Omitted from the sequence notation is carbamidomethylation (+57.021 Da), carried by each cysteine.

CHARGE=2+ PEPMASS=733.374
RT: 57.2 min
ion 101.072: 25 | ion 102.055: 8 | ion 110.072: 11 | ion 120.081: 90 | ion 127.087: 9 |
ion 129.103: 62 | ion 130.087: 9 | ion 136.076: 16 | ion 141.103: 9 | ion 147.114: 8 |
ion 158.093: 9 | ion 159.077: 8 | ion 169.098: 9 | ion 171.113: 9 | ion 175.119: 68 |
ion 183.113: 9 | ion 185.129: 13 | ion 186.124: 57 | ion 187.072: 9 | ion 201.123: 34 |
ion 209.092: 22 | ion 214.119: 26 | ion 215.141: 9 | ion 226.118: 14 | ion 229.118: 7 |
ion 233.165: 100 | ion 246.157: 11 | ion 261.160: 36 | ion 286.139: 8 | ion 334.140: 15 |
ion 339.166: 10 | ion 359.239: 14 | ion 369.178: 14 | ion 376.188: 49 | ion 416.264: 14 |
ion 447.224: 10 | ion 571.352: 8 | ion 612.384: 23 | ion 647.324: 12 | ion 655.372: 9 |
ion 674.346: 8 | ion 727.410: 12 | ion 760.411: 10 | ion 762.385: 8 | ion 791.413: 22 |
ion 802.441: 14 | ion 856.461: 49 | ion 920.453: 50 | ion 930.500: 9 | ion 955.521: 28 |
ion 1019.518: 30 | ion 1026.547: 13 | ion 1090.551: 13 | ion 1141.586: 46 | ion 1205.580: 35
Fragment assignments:
102.055: imm. E
120.081: imm. F
158.093: y1-NH3
159.077: int DA-CO
171.113: int AV
175.119: y1
185.129: int LA
187.072: int DA
201.123: int VE-CO
229.118: int VE
233.165: a2
246.157: y2
261.160: b2
286.139: int DAV
334.140: int FDA
359.239: y3
376.188: b3
416.264: y4
447.224: b4
612.384: y6-CH4SO
727.410: y7-CH4SO
791.413: y7
920.453: y8
955.521: y9-CH4SO
1019.518: y9
1090.551: y10
1141.586: y11-CH4SO
1205.580: y11
Peptide call: LFDAVEDM[+15.9949]LGLAR (high, 99%)
PTMs: oxidation on M8
Matched intensity: 63%
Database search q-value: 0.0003
Precursor neutral mass: 1464.733 Da
Order not shown by the fragments: L1-F2, D7-L9

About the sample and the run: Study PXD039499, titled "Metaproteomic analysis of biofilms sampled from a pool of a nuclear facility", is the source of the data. Conditions of this sample: organism: biofilm bacterial community (Sphingomonas, Caulobacter, Acidovorax); material: biofilm scraped from pool wall; setting: storage pool for radioactive materials in a nuclear facility. Digestion: trypsin. Data were collected on Q Exactive HF.